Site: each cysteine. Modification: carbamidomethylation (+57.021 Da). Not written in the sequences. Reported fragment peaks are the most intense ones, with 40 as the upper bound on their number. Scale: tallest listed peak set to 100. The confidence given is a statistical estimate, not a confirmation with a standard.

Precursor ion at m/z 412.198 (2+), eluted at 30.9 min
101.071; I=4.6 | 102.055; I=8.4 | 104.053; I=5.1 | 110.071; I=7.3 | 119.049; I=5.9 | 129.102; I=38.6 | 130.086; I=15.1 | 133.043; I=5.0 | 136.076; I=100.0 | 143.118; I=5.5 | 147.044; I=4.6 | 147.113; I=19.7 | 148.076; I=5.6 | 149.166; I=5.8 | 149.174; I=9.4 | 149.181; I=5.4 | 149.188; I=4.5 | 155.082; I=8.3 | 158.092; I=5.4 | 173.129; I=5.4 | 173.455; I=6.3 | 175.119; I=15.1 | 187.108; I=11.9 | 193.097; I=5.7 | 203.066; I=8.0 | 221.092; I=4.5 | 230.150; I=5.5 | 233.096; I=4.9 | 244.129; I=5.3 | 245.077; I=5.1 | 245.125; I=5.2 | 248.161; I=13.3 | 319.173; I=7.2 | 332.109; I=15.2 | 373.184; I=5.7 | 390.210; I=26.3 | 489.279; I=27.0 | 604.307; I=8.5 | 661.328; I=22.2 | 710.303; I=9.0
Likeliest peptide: ISDEMTK
Assignment confidence: confident, 98%
Next best: none close
PTMs: none | Formula: C33H58N8O14S | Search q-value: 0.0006 | Neutral mass: 822.381 Da | Order taken from the database: S2-M5
Interpreted peaks: 147.113 is y1, 248.161 is y2, 710.303 is y6, 129.102 is y1-H2O, 130.086 is y1-NH3, 230.150 is y2-H2O, 173.129 is a2, 102.055 is imm(E), 104.053 is imm(M)

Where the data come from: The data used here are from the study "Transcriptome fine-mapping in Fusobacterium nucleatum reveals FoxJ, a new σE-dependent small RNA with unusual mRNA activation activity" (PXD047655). Sample from Fusobacterium nucleatum subsp. nucleatum ATCC 23726. Recorded for this sample: strain: ATCC 23726; material: cells; genome: NZ_CP028109.1. Digest: trypsin. Instrument = Orbitrap Fusion; fragmentation = HCD.